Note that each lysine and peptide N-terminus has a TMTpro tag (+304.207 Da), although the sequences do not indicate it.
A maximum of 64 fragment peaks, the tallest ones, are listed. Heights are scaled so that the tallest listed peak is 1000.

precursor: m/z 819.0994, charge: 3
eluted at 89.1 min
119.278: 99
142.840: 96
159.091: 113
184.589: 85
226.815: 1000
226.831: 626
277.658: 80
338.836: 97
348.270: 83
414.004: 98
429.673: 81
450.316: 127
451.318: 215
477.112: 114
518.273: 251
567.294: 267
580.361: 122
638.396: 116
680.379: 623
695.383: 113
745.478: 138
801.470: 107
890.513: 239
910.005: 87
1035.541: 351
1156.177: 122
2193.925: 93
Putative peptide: MMLPILNDSTPGWDEK (confidence 90%)
Chemical formula: C97[13C]14H177N21[15N]4O32S2
Mass error: -0.8 ppm
Intensity explained: 41%
Measured neutral mass: 2454.276 Da
Residues the ladder does not order: M1-M2, P4-I5, L6-T10, P11-W13
Marked peaks:
m/z 159.091: W immonium
m/z 451.318: y1
m/z 518.273: y6++
m/z 567.294: b2
m/z 580.361: y2
m/z 680.379: b3
m/z 695.383: y3
m/z 890.513: b5
m/z 1035.541: y6

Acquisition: The sample is from Bdellovibrio bacteriovorus HD100. Sample conditions: strain: HD100 and K-12 MG1655; material: cell pellet; genotype: wild type; medium: Ca/HEPES buffer. The digestion used trypsin. Source instrument: Orbitrap Fusion Lumos.